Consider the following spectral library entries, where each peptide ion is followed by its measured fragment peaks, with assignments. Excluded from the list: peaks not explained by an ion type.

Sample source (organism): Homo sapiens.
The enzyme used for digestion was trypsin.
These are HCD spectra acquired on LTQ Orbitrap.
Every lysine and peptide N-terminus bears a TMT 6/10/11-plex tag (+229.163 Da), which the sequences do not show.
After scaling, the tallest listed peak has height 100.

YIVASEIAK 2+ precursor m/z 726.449
[136.076, 15] Imm-Y;
[230.170, 100] tag ion;
[365.239, 10] a1;
[376.276, 28] y1;
[393.234, 25] b1;
[447.313, 9] y2;
[478.321, 5] a2;
[506.318, 17] b2;
[560.399, 6] y3;
[577.391, 2] a3;
[605.386, 11] b3;
[676.424, 7] b4;
[689.439, 3] y4;
[763.459, 4] b5;
[776.473, 6] y5;
[847.511, 8] y6;
[864.499, 2] a6;
[874.484, 2] b6-H2O;
[892.499, 8] b6;
[946.582, 6] y7;
[1005.581, 4] b7;
[1059.664, 4] y8
Confidence: 99%

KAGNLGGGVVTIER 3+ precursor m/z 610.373
[112.087, 5] Imm-R-NH3;
[157.109, 5] y1-H2O;
[158.093, 11] y1-NH3;
[175.119, 72] y1;
[230.171, 100] tag ion;
[271.140, 4] int. GGGV;
[287.136, 8] y2-NH3;
[294.218, 10] b1²⁺;
[304.163, 4] y2;
[358.247, 12] b3²⁺;
[415.268, 35] b4²⁺;
[417.246, 4] y3;
[471.812, 9] b5²⁺;
[500.322, 13] b6²⁺;
[518.296, 7] y4;
[528.833, 13] b7²⁺;
[557.343, 61] b8²⁺;
[587.430, 5] b1;
[606.878, 43] b9²⁺;
[617.361, 10] y5;
[656.415, 14] b10²⁺;
[697.929, 10] b11-H2O²⁺;
[706.939, 6] b11²⁺;
[773.456, 6] y7;
[829.528, 6] b4;
[830.469, 8] y8;
[887.496, 30] y9;
[1000.583, 9] y10;
[1113.681, 5] b8;
[1171.642, 7] y12;
[1242.684, 12] y13
Confidence: 99%